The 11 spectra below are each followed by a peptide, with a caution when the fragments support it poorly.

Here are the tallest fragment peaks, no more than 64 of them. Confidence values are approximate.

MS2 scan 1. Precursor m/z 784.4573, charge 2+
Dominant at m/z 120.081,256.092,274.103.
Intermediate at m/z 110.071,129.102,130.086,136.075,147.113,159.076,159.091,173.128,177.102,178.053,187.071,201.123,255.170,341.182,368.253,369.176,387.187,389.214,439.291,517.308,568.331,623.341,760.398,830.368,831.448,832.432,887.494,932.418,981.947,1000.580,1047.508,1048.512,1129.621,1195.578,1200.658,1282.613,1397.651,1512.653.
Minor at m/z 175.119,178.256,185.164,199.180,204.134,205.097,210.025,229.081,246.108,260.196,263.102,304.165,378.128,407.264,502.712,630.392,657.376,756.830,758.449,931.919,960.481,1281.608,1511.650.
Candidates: {"[+27.9949]-ILLAELEQLKGQGK": "85%", "other": "15%"}
Peak annotations:
- 129.10: y1-H2O
- 130.09: y1-NH3
- 147.11: y1
- 204.13: y2
- 255.17: b2
- 368.25: b3
- 389.21: y4
- 439.29: b4
- 517.31: y5
- 568.33: b5
- 630.39: y6
- 657.38: y12^2
- 758.45: y7
- 887.49: y8
- 1000.58: y9
- 1129.62: y10
- 1200.66: y11

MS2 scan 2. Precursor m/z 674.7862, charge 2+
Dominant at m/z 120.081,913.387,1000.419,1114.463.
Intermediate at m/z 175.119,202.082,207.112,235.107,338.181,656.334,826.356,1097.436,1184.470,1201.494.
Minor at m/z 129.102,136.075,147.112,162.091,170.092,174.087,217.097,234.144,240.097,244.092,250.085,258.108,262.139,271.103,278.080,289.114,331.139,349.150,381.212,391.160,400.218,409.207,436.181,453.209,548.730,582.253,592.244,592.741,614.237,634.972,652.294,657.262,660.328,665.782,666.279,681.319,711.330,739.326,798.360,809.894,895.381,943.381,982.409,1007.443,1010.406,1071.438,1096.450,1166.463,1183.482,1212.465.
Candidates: {"FSNSSSSNEFS[+27.9949]K": "70%", "FSNSSSS[+27.9949]NEFSK": "5%", "FSNSS[+27.9949]SSNEFSK": "5%", "other": "20%"}
Peak annotations (top candidate):
- 120.08: imm(F)
- 129.10: y1-H2O
- 147.11: y1
- 174.09: internal-SN-CO
- 202.08: internal-SN
- 207.11: a2
- 217.10: b2-H2O
- 235.11: b2
- 244.09: internal-NE
- 262.14: y2
- 271.10: internal-SNS-H2O
- 289.11: internal-SNS
- 331.14: b3-H2O
- 349.15: b3
- 391.16: internal-NEF
- 409.21: y3
- 436.18: b4
- 548.73: y10-H2O^2
- 592.74: y11-NH3^2
- 652.29: y5
- 665.78: prec-H2O^2
- 666.28: prec-H2O^2 M+1
- 739.33: y6
- 826.36: y7
- 895.38: y8-H2O
- 913.39: y8
- 982.41: y9-H2O
- 1000.42: y9
- 1096.45: y10-H2O
- 1097.44: y10-NH3
- 1114.46: y10
- 1183.48: y11-H2O
- 1201.49: y11

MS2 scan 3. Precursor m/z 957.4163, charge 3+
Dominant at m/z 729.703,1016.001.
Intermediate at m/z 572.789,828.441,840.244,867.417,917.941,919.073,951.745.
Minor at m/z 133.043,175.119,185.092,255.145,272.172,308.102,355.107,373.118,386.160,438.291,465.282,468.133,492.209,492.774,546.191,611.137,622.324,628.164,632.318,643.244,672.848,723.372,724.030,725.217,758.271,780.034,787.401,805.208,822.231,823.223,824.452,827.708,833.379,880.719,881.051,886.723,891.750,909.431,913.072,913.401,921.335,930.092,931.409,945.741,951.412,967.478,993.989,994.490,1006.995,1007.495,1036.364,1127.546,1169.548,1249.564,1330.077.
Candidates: {"DPC[+57.0215]C[+57.0215]C[+47.9847]RPVTC[+57.0215]QTTVC[+57.0215]RPVTC[+57.0215]VPR": "90%"}
Peak annotations:
- 133.04: imm(C(cam))
- 175.12: y1
- 185.09: a2
- 255.15: y2-NH3
- 272.17: y2
- 308.10: internal-C[+47.9847]R
- 355.11: b3-H2O
- 373.12: b3
- 468.13: internal-C[+57.0215]C[+47.9847]R
- 492.77: y8^2
- 572.79: y9^2
- 622.32: y10^2
- 628.16: internal-C[+57.0215]C[+57.0215]C[+47.9847]R
- 632.32: y5
- 672.85: y11^2
- 723.37: y12^2
- 725.22: internal-PC[+57.0215]C[+57.0215]C[+47.9847]R
- 787.40: y13^2
- 822.23: b6-H2O
- 823.22: b6-NH3
- 828.44: y7
- 833.38: y20^3
- 840.24: b6
- 867.42: y14^2
- 886.72: y21^3
- 909.43: y15-NH3^2
- 917.94: y15^2
- 919.07: y22^3
- 951.41: prec-H2O^3
- 951.75: prec-NH3^3
- 967.48: y16^2
- 1007.00: y17-H2O^2
- 1007.50: y17-NH3^2
- 1016.00: y17^2
- 1036.36: b8
- 1127.55: y9-NH3
- 1169.55: y19^2
- 1249.56: y20^2

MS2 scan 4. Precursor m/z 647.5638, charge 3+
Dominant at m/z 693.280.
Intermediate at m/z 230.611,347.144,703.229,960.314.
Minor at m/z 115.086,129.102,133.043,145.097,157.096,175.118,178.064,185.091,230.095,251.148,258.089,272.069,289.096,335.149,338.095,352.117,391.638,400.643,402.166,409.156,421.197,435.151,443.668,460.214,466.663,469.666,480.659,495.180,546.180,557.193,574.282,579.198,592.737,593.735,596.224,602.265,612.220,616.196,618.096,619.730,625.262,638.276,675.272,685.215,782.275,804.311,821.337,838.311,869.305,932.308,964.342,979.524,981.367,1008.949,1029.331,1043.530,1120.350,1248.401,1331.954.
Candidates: {"TH[+57.0215]C[+57.0215]C[+57.0215]SPC[+57.0215]C[+57.0215]QPTC[+57.0215]C[+57.0215]R": "50%", "[+57.0215]-THC[+57.0215]C[+57.0215]SPC[+57.0215]C[+57.0215]QPTC[+57.0215]C[+57.0215]R": "25%", "other": "25%"}
Peak annotations (top candidate):
- 133.04: imm(C(cam))
- 157.10: internal-SP-CO
- 175.12: y1
- 185.09: internal-SP
- 230.10: internal-PC[+57.0215]-CO
- 258.09: internal-PC[+57.0215]
- 289.10: internal-C[+57.0215]Q
- 335.15: y2
- 347.14: y5^2
- 352.12: b5^2
- 391.64: b6-H2O^2
- 400.64: b6^2
- 402.17: y6-H2O^2
- 480.66: b7^2
- 495.18: y3
- 546.18: internal-PC[+57.0215]C[+57.0215]Q
- 579.20: y4-NH3
- 596.22: y4
- 616.20: b4
- 619.73: y9^2
- 675.27: y5-H2O
- 685.22: b5-H2O
- 693.28: y5
- 703.23: b5
- 782.28: b6-H2O
- 804.31: y6-NH3
- 821.34: y6
- 960.31: b7
- 964.34: y7-NH3
- 981.37: y7
- 1120.35: b8
- 1248.40: b9

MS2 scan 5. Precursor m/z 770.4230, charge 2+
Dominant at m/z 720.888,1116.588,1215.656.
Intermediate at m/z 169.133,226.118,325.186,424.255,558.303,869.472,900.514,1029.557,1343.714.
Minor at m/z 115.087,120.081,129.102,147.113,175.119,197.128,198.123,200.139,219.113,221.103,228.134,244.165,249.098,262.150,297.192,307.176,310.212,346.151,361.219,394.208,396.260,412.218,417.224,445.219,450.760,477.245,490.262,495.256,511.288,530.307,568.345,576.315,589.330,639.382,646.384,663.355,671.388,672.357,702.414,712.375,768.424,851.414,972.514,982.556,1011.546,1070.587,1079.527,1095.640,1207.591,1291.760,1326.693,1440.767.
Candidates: {"VPQVST[+27.9949]PTLVEVSR": "90%"}
Peak annotations:
- 169.13: a2
- 175.12: y1
- 197.13: b2
- 198.12: internal-PQ-CO
- 200.14: internal-QV-CO
- 226.12: internal-PQ
- 228.13: internal-QV
- 262.15: y2
- 297.19: a3
- 307.18: b3-H2O
- 325.19: b3
- 361.22: y3
- 396.26: a4
- 412.22: internal-PQVS
- 424.26: b4
- 450.76: y8^2
- 490.26: y4
- 511.29: b5
- 589.33: y5
- 663.36: y12-H2O^2
- 672.36: y12^2
- 702.41: y6
- 712.38: y13-NH3^2
- 720.89: y13^2
- 900.51: y8
- 1011.55: y9-H2O
- 1029.56: y9
- 1116.59: y10
- 1215.66: y11
- 1326.69: y12-NH3
- 1343.71: y12
- 1440.77: y13

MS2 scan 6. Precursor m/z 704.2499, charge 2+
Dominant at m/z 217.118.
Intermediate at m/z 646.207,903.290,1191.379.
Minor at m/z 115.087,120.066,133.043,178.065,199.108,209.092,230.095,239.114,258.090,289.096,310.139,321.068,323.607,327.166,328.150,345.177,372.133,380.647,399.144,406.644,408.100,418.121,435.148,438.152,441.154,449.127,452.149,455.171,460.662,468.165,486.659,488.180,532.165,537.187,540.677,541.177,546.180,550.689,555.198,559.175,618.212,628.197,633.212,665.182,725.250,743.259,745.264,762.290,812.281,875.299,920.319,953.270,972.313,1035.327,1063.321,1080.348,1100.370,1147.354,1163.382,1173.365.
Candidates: {"THC[+57.0215]C[+57.0215]SPC[+57.0215]C[+57.0215]QPT": "99%"}
Peak annotations:
- 120.07: y1
- 133.04: imm(C(cam))
- 199.11: y2-H2O
- 217.12: y2
- 230.10: internal-PC[+57.0215]-CO
- 239.11: b2
- 258.09: internal-PC[+57.0215]
- 289.10: internal-C[+57.0215]Q
- 321.07: internal-C[+57.0215]C[+57.0215]
- 323.61: b5^2
- 327.17: y3-H2O
- 328.15: y3-NH3
- 345.18: y3
- 372.13: b6^2
- 399.14: b3
- 408.10: internal-C[+57.0215]C[+57.0215]S
- 418.12: internal-PC[+57.0215]C[+57.0215]
- 449.13: internal-C[+57.0215]C[+57.0215]Q
- 452.15: b7^2
- 488.18: y4-NH3
- 532.17: b8^2
- 546.18: internal-PC[+57.0215]C[+57.0215]Q
- 559.18: b4
- 618.21: a5
- 628.20: b5-H2O
- 646.21: b5
- 725.25: b6-H2O
- 743.26: b6
- 745.26: y6-NH3
- 762.29: y6
- 875.30: a7
- 903.29: b7
- 1035.33: a8
- 1063.32: b8
- 1163.38: a9
- 1173.37: b9-H2O
- 1191.38: b9

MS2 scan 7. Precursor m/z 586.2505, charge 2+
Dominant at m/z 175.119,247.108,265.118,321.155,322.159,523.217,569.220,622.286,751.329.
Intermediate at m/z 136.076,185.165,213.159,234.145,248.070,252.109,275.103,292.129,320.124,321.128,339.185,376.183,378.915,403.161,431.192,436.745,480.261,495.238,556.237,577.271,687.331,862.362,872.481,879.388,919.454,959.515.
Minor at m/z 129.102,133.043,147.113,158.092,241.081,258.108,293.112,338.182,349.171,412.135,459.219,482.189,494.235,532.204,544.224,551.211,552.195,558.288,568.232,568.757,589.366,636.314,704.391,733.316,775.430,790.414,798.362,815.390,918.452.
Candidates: {"EYQEVM[+15.9949]NS[+27.9949]K": "65%", "other": "35%"}
Peak annotations:
- 129.10: y1-H2O
- 136.08: imm(Y)
- 147.11: y1
- 265.12: a2
- 275.10: b2-H2O
- 293.11: b2
- 376.18: y3
- 403.16: b3-H2O
- 431.19: y7-H2O^2
- 459.22: y4-CH4SO
- 523.22: y4
- 532.20: b4-H2O
- 558.29: y5-CH4SO
- 622.29: y5
- 687.33: y6-CH4SO
- 733.32: y6-H2O
- 751.33: y6
- 815.39: y7-CH4SO
- 862.36: y7-NH3
- 879.39: y7

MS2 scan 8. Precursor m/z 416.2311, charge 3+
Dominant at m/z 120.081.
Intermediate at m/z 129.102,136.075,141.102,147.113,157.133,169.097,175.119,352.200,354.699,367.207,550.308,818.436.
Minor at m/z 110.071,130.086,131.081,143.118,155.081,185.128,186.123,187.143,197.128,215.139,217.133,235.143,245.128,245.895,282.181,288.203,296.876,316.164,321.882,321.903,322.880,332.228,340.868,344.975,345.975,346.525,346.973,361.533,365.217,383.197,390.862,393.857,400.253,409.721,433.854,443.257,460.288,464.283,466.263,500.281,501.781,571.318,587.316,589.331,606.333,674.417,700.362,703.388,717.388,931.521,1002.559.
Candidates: {"FPALTQEQK[+57.0215]K": "90%"}
Peak annotations:
- 120.08: imm(F)
- 129.10: y1-H2O
- 130.09: y1-NH3
- 141.10: internal-PA-CO
- 147.11: y1
- 157.13: internal-AL-CO
- 169.10: internal-PA
- 185.13: internal-AL
- 187.14: internal-LT-CO
- 197.13: internal-LT-H2O
- 215.14: internal-LT
- 217.13: a2
- 245.13: b2
- 282.18: internal-PAL
- 316.16: b3
- 332.23: y2
- 367.21: y9^3
- 409.72: y6^2
- 443.26: y3-NH3
- 460.29: y3
- 466.26: y7^2
- 501.78: y8^2
- 550.31: y9^2
- 571.32: y4-H2O
- 589.33: y4
- 700.36: y5-NH3
- 717.39: y5
- 818.44: y6
- 931.52: y7
- 1002.56: y8

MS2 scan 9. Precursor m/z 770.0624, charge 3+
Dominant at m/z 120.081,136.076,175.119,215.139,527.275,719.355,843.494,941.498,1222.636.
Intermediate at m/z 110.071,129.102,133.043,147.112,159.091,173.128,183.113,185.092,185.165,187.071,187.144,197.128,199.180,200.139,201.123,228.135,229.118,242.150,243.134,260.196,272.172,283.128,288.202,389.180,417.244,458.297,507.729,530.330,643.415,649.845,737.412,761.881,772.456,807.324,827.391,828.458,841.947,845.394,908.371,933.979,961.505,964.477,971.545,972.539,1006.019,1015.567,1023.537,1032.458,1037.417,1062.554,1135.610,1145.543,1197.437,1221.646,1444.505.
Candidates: {"QVVSSSEQLQSYQ[+0.9840]AEIIELR": "98%"}
Peak annotations:
- 136.08: imm(Y)
- 175.12: y1
- 200.14: a2
- 228.14: b2
- 288.20: y2
- 417.24: y3
- 530.33: y4
- 643.42: y5
- 772.46: y6
- 827.39: b8-H2O
- 843.49: y7
- 845.39: b8
- 972.54: y8
- 1135.61: y9
- 1222.64: y10

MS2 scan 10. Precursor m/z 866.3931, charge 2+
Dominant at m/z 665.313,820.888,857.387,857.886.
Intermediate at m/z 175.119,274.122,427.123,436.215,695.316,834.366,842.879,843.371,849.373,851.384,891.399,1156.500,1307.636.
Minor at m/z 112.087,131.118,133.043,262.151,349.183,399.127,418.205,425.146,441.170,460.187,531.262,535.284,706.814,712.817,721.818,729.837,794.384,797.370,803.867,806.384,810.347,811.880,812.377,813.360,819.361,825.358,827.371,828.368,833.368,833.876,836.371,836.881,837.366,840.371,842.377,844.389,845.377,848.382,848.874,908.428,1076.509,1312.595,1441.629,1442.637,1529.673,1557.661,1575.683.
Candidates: {"LC[+57.0215]EGVGSVNVC[+57.0215]VSSSR, carrying a sodium ion in place of a proton (+21.982 Da) at an undetermined site": "90%"}
Peak annotations:
- 112.09: imm(R-NH3)
- 133.04: imm(C(cam))
- 175.12: y1
- 262.15: y2
- 274.12: b2
- 349.18: y3
- 418.21: y4-H2O
- 425.15: b3
- 436.22: y4
- 535.28: y5
- 695.32: y6
- 729.84: y14^2
- 794.38: y7
- 857.39: prec-H2O^2
- 857.89: prec-NH3^2
- 891.40: y8-NH3
- 908.43: y8
- 1076.51: y10-H2O
- 1307.64: y13
- 1441.63: y14-NH3
- 1442.64: y14-NH3 M+1
- 1529.67: a15
- 1557.66: b15

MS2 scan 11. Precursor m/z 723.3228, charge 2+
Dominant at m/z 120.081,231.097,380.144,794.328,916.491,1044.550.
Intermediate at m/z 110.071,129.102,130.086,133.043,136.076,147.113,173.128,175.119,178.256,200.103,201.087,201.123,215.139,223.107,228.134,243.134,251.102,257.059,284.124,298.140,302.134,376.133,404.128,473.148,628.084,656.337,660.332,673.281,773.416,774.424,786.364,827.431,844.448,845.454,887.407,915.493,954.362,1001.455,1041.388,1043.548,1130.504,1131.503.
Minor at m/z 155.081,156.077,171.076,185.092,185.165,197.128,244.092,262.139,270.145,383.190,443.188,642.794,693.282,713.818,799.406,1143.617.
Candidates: {"DSLENTLTESEAH": "90%"}
Peak annotations:
- 110.07: imm(H)
- 156.08: y1
- 298.14: b3-H2O
- 443.19: y4
- 673.28: y6
- 786.36: y7
- 887.41: y8
- 1001.46: y9
- 1130.50: y10
- 1131.50: y10 M+1

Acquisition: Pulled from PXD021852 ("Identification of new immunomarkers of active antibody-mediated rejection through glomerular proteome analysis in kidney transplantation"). Source species: Homo sapiens. Protein cleavage by trypsin. For these measurements the instrument was Orbitrap Fusion Lumos.